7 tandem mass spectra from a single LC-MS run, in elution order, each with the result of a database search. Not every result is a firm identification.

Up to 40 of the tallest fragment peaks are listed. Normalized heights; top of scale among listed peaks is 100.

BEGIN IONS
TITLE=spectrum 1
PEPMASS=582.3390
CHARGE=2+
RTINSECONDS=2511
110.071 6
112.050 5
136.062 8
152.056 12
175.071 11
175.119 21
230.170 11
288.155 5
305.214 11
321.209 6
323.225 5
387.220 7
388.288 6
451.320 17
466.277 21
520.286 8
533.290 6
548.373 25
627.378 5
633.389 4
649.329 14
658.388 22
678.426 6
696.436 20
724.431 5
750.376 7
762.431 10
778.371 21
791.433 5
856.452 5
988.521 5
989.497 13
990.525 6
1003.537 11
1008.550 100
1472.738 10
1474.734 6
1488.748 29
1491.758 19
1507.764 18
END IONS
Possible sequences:
1) (+304.21)-LSQEQVR | 35%
2) (+304.21)-SIQEVQR | 20%
The fragments do not clearly separate these candidates.
Annotation for the leading candidate:
y1+ 175.119
b3+ 633.389
b4+ 762.431
intact tag 305.214

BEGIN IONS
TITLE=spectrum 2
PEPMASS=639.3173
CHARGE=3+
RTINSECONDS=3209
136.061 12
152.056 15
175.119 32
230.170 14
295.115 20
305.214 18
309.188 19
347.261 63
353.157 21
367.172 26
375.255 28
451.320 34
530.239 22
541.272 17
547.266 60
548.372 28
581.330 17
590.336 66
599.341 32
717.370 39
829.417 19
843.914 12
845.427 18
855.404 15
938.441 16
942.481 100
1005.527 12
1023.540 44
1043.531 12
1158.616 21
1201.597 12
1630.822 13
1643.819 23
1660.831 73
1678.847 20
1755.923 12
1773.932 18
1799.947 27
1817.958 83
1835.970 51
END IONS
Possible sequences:
1) (+304.21)-RSS(+79.97)GTTPQGLPGSMR | 70%
2) (+304.21)-RS(+79.97)SGTTPQGLPGSMR | 30%
Localization is not certain.
Organism: Mus musculus
Annotation for the leading candidate:
y1+ 175.119
y5+ 547.266
y7+ 717.370
y8+ 845.427
y9+ 942.481
y10+ 1043.531
y12+ 1201.597
y5-NH3+ 530.239
b3-H3PO4++ 309.188
b5-H2O+ 855.404
b9-H3PO4+ 1158.616
intact tag 305.214

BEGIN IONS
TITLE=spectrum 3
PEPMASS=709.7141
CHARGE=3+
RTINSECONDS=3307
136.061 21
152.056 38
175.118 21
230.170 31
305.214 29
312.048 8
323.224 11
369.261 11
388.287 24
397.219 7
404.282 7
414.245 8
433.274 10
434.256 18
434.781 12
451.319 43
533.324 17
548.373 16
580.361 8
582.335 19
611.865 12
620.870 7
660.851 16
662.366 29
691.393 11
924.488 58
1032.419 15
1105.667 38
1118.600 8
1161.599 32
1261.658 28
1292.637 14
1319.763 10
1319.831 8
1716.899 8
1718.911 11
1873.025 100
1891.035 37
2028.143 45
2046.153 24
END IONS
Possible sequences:
1) (+304.21)-K(+304.21)MPAS(+79.97)PSGTPAPAAR | 90%
Formula: C77[13C]14H154N21[15N]4O28PS
Monoisotopic mass: 2126.1205 Da
Error: +0.0 ppm
Matched intensity: 29%
Backbone bonds with an ion: 6 of 14
Organism: Mus musculus
Stretches of unproven order: P3-S5, P6-T9, P10-A11, P12-A14
Annotation:
y1+ 175.118
y4+ 414.245
y6+ 582.335
y10+ 924.488
b1++ 369.261
b2++ 434.781
y4-NH3+ 397.219
y13-H3PO4+ 1161.599
y14-H3PO4+ 1292.637
b5-H3PO4+ 1105.667
intact tag 305.214

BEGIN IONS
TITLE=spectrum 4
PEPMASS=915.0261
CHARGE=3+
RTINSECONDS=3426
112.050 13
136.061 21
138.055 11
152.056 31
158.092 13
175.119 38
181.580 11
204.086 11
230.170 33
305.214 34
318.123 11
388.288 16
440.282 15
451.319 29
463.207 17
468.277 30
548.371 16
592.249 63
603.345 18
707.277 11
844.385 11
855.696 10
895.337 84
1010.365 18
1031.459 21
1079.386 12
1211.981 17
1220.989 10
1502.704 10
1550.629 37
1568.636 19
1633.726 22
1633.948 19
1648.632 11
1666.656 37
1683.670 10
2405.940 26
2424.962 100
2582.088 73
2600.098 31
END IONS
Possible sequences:
1) (+304.21)-YYM(+15.99)S(+79.97)DDISRDSDGMDEQC(+57.02)R | 65%
2) (+304.21)-YY(+79.97)M(+15.99)SDDISRDSDGMDEQC(+57.02)R | 20%
3) (+304.21)-YYM(+15.99)SDDISRDS(+79.97)DGMDEQC(+57.02)R | 10%
Localization is not certain.
Organism: Mus musculus
Annotation for the leading candidate:
y1+ 175.119
y3+ 463.207
y4+ 592.249
y5+ 707.277
y7+ 895.337
y8+ 1010.365
y13+ 1568.636
y14+ 1683.670
b1+ 468.277
y1-NH3+ 158.092
y2-NH3+ 318.123
y9-H2O+ 1079.386
y13-H2O+ 1550.629
a1+ 440.282
a2+ 603.345
intact tag 305.214

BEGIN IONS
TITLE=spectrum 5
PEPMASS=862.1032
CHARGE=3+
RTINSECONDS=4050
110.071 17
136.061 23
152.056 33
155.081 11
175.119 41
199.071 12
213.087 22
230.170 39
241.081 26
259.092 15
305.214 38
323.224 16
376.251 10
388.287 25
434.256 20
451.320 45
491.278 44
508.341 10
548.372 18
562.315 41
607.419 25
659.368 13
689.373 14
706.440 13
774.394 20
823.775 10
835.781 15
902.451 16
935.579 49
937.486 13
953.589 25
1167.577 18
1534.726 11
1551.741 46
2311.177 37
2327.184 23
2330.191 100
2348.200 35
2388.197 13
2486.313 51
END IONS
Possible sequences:
1) (+304.21)-EK(+304.21)S(+79.97)PGTETETFHTIYR | 85%
Formula: C99[13C]14H177N24[15N]4O38P
Monoisotopic mass: 2583.2867 Da
Error: +0.4 ppm
Matched intensity: 25%
Backbone bonds with an ion: 6 of 15
Organism: Mus musculus
Stretches of unproven order: K2-S3, P4-E7, T8-E9, T10-F11, H12-Y15
Annotation:
y1+ 175.119
y5+ 689.373
y7+ 937.486
y9+ 1167.577
y13+ 1551.741
b1+ 434.256
y13-NH3+ 1534.726
b3-H3PO4+ 935.579
imm. H 110.071
intact tag 305.214

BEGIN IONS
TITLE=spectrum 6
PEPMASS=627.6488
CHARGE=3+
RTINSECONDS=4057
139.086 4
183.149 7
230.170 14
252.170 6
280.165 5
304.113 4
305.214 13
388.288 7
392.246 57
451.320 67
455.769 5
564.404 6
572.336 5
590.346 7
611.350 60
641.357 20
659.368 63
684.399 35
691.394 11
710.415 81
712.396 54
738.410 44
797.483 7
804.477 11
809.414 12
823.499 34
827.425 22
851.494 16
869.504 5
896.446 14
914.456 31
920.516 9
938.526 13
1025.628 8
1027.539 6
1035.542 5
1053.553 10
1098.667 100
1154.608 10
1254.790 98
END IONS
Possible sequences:
1) (+304.21)-SPTS(+79.97)PLSDTC(+57.02)K(+304.21) | 98%
Formula: C64[13C]14H132N15[15N]4O29PS
Monoisotopic mass: 1879.9248 Da
Error: -0.1 ppm
Matched intensity: 43%
Backbone bonds with an ion: 8 of 10
Organism: Mus musculus
Stretches of unproven order: P2-T3, S4-P5
Annotation:
y1+ 451.320
y2+ 611.350
y3+ 712.396
y4+ 827.425
y5+ 914.456
y6+ 1027.539
b1+ 392.246
b3+ 590.346
y4-H2O+ 809.414
y5-H2O+ 896.446
b3-H2O+ 572.336
b4-H3PO4+ 659.368
b6-H3PO4+ 869.504
internal SDT 304.113
intact tag 305.214

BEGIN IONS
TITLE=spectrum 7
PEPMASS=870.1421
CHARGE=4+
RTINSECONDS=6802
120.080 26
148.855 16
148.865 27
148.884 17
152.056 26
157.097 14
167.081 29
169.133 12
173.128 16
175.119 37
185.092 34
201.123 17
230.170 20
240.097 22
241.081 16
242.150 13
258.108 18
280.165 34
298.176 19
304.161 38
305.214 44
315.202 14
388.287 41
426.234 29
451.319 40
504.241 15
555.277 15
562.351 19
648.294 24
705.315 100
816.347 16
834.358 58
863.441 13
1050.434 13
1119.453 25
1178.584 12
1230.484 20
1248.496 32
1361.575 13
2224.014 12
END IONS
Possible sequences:
1) (+42.01)-MLPSLQESLDGDEK(+304.21)ELES(+79.97)SEEGGSAEER | 85%
Formula: C133[13C]7H227N34[15N]2O62PS
Monoisotopic mass: 3476.5350 Da
Error: +1.2 ppm
Matched intensity: 52%
Backbone bonds with an ion: 7 of 27
Stretches of unproven order: M1-S18, S19-E20, G23-S24, A25-E26
Annotation:
y1+ 175.119
y2+ 304.161
y4+ 504.241
y6+ 648.294
y7+ 705.315
y8+ 834.358
y10+ 1050.434
y8-H2O+ 816.347
y11-H3PO4+ 1119.453
y12-H3PO4+ 1248.496
y13-H3PO4+ 1361.575
y18-H3PO4+ 2224.014
internal LPS-H2O 280.165
internal LPS 298.176
internal PSLQ 426.234
internal PSLQE 555.277
intact tag 305.214

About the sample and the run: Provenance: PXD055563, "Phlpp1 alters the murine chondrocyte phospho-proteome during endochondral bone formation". Taxon: Mus musculus. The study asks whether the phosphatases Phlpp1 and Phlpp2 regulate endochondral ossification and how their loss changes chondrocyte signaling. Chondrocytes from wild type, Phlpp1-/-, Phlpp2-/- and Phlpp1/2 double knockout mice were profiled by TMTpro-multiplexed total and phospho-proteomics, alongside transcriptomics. Conditions of this sample: material: chondrocytes; extract: phosphopeptide enriched (Fe-NTA); fraction: 07. Cleaved with trypsin. Acquisition instrument: Orbitrap Fusion Lumos.